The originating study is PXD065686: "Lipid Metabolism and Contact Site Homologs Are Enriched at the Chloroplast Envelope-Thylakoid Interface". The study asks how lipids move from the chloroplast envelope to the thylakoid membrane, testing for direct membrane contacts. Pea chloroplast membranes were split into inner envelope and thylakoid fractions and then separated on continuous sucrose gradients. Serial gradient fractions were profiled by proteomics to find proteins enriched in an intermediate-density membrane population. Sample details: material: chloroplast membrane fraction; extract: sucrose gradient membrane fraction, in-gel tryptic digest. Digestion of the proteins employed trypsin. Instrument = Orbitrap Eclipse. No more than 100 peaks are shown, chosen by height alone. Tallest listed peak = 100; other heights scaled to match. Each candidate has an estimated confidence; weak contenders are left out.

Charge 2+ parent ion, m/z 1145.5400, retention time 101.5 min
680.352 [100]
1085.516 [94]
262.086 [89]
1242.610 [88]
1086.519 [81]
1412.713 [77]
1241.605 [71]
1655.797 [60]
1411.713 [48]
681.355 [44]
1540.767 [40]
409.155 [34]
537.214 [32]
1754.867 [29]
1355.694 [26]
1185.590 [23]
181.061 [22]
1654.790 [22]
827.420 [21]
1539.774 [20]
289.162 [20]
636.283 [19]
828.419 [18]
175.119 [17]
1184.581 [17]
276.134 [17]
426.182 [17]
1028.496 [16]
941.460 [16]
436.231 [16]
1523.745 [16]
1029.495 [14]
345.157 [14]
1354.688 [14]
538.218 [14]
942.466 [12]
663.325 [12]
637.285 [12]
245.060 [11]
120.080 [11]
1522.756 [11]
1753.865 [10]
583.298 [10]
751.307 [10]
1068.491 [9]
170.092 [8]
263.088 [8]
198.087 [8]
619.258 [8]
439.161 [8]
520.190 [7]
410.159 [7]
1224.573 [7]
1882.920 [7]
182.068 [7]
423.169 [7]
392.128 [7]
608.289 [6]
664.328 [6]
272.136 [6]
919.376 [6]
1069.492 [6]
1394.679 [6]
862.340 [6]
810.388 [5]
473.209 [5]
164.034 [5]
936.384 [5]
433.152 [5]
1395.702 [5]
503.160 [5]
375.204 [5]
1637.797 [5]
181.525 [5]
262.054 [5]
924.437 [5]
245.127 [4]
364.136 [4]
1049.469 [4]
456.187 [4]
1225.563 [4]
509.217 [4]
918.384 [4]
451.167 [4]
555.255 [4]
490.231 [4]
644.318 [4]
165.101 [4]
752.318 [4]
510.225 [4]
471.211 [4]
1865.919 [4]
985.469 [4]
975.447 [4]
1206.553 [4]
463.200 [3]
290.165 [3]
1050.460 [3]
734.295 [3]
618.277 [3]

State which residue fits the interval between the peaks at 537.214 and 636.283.
Between the peaks lies a gap of 99.069, matching valine (V), for which the residue mass is 99.068.

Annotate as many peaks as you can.
175.119 y1, 289.162 y2, 436.231 y3, 583.298 y4, 680.352 y5, 827.420 y6, 941.460 y7, 1028.496 y8, 1085.516 y9, 1184.581 y10, 1241.605 y11, 1354.688 y12, 1411.713 y13, 1539.774 y14, 1654.790 y15, 1753.865 y16, 262.086 b2, 409.155 b3, 537.214 b4, 636.283 b5, 751.307 b6, 936.384 b8, 1049.469 b9, 272.136 y2-NH3, 663.325 y5-NH3, 810.388 y6-NH3, 924.437 y7-NH3, 1068.491 y9-NH3, 1224.573 y11-NH3, 1394.679 y13-NH3, 1522.756 y14-NH3, 198.087 b2-CH4SO, 245.060 b2-NH3, 345.157 b3-CH4SO, 392.128 b3-NH3, 520.190 b4-NH3, 618.277 b5-H2O, 619.258 b5-NH3, 862.340 b7-NH3, 918.384 b8-H2O, 985.469 b9-CH4SO, 509.217 a4, 608.289 a5, 245.127 internal FP, 276.134 internal FQ, 375.204 internal FQV, 423.169 internal M[Oxidation]FQ, 490.231 internal FQVD, 120.080 immonium F, 263.088 b2+i, 290.165 y2+i, 410.159 b3+i, 538.218 b4+i, 637.285 b5+i, 664.328 y5-NH3+i, 681.355 y5+i, 828.419 y6+i, 942.466 y7+i, 1029.495 y8+i, 1069.492 y9-NH3+i, 1086.519 y9+i, 1185.590 y10+i, 1242.610 y11+i, 1412.713 y13+i

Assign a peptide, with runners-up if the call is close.
NM[Oxidation]FQVDQGLGVGSNFPFFNR - 0.99